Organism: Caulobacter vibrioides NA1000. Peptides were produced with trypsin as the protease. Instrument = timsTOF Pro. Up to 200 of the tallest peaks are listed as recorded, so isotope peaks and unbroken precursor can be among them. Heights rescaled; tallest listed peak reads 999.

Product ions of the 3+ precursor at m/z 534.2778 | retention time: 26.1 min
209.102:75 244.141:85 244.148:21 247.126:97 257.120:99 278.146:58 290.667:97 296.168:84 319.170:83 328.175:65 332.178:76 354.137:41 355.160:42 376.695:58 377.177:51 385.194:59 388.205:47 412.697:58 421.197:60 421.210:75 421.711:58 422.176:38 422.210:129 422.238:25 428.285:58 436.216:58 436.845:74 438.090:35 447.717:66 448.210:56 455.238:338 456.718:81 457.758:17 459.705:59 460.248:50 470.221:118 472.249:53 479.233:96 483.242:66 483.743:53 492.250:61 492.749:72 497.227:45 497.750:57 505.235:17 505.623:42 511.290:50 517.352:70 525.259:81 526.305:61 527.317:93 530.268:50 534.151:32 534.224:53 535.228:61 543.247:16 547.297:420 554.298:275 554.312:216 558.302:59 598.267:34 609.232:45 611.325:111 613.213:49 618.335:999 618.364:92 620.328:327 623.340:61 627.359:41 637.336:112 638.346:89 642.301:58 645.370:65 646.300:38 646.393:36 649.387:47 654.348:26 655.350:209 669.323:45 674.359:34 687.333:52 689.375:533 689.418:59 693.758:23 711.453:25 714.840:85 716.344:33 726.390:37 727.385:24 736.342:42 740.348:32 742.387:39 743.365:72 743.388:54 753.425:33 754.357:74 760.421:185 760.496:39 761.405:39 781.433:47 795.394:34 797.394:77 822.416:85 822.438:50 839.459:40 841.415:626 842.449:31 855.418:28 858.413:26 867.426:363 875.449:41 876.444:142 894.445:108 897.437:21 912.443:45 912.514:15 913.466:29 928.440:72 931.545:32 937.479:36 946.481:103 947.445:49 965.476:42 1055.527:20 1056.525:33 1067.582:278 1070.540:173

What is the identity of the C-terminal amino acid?
Arginine, i.e. R.

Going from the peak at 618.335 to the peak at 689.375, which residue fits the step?
The gap equals 71.040 and corresponds to alanine (A), which has a residue mass of 71.037.

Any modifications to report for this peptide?
Yes. To be listed: carbamidomethylation on C13.

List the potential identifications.
SRPNVTADAAALC(cam)VR (near certain)

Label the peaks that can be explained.
* 618.335 = y5
* 841.415 = b8
* 689.375 = y6
* 547.297 = y4
* 455.238 = b4
* 554.298 = b5
* 655.350 = b6
* 760.421 = y7
* 637.336 = b6-H2O
* 894.445 = b9-H2O
* 946.481 = y9
* 244.141 = b2
* 319.170 = b6-H2O^2
* 209.102 = y3-NH3^2
* 421.210 = b8^2
* 492.749 = b10^2 M+1
* 447.717 = b9-H2O^2
* 483.242 = b10-H2O^2
* 328.175 = b6^2
* 492.250 = b10^2
* 526.305 = a5
* 412.697 = b8-NH3^2
* 421.711 = b8^2 M+1
* 448.210 = b9-NH3^2
* 743.388 = y7-NH3
* 483.743 = b10-H2O^2 M+1
* 530.268 = y4-NH3
* 912.443 = b9
* 965.476 = b10-H2O
* 627.359 = a6
* 875.449 = y8
* 726.390 = b7
* 858.413 = y8-NH3

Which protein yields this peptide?
Gamma-glutamyl phosphate reductase (proA, Q9A2X6), residues 120 to 134.

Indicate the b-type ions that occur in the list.
b2, b4, b5, b6, b7, b8, b9 and b10.

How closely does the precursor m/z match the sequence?
Calculated m/z 534.2790 implies an error of -2.2 ppm.

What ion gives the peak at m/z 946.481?
m/z 946.481 represents y9, namely the last 9 residues (ADAAALCVR), charge 1+.